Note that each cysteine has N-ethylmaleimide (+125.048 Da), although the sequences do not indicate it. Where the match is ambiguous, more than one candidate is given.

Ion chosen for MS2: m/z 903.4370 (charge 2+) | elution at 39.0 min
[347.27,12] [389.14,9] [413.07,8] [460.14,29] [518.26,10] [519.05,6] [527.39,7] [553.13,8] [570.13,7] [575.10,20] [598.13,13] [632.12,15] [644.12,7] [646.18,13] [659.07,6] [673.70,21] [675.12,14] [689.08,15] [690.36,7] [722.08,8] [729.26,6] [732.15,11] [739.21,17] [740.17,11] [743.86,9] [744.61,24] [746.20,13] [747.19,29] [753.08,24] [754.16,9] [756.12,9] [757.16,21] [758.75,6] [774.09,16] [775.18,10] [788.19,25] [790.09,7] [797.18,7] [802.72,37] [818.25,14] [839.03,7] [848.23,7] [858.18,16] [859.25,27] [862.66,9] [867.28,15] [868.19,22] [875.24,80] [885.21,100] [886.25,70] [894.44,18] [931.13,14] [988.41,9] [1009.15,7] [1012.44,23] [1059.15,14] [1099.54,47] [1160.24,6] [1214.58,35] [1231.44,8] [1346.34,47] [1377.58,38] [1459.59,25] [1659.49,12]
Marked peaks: y3 +SLK 347.27; y4 +I 460.14; y6 +AD 646.18; y7 +T 747.19; y8 +A 818.25; y9 +G 875.24; y10 +H 1012.44; y11 +S 1099.54; y12 +D 1214.58; y13 +Y 1377.58; y15 2+ +VQ 802.72; b8 931.13; b9 +G 988.41; b10 +A 1059.15; b11 +T 1160.24; b12 +A 1231.44; b13 +D 1346.34; b13 2+ 673.70; b14 +I 1459.59; b16 +SL 1659.49; y7-H2O 729.26; b6-H2O 689.08; b6-NH3 690.36; b5-NH3 or y5 575.10; precursor-H2O 2+ 894.44
Suggested sequence: SNVQYDSHGATADISLK (very high)
Error: +0.2 ppm | Matched intensity: 49% | Backbone bonds with an ion: 13 of 16 | From protein: Sucrase-isomaltase, intestinal (Mgam, A0A571BF69) | Organism: Mus musculus | Precursor neutral mass: 1804.859 Da | Cleavage: one end was not made by the enzyme

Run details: Digestion was done with trypsin. MS/MS on Orbitrap Fusion Lumos, fragmentation by CID. Fragment tolerance: 0.5 m/z.